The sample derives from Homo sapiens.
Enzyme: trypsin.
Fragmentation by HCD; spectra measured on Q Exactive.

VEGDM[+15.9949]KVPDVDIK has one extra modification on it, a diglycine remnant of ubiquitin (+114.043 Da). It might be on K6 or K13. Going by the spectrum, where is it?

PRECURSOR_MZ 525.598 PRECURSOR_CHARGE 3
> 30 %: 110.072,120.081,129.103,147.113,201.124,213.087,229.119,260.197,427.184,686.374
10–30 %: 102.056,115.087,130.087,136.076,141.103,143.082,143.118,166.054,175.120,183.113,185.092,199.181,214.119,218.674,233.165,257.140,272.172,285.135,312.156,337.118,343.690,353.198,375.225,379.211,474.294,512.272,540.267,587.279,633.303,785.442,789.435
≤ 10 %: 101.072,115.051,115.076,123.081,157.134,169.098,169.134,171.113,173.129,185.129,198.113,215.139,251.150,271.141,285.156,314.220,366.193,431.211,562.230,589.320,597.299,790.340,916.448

site: K6 | peptide: VEGDM[+15.9949]K[+114.0429]VPDVDIK. Ion(s) y1 at 147.113, y2 at 260.197 and y6 at 686.374: match for K6, no match for K13.

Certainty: secure
Interpreted peaks:
147.113: y1 +K
260.197: y2 +I
375.225: y3 +D
474.294: y4 +V
589.320: y5 +D
686.374: y6 +P
343.690: y6^2
785.442: y7 +V
229.119: b2 +VE
790.340: b6
129.103: y1-H2O
130.087: y1-NH3
201.124: a2
312.156: int. VPD
427.184: int. PDVD
540.267: int. PDVDI
562.230: int. GDM[+15.9949]K[+114.0429]
102.056: imm(E)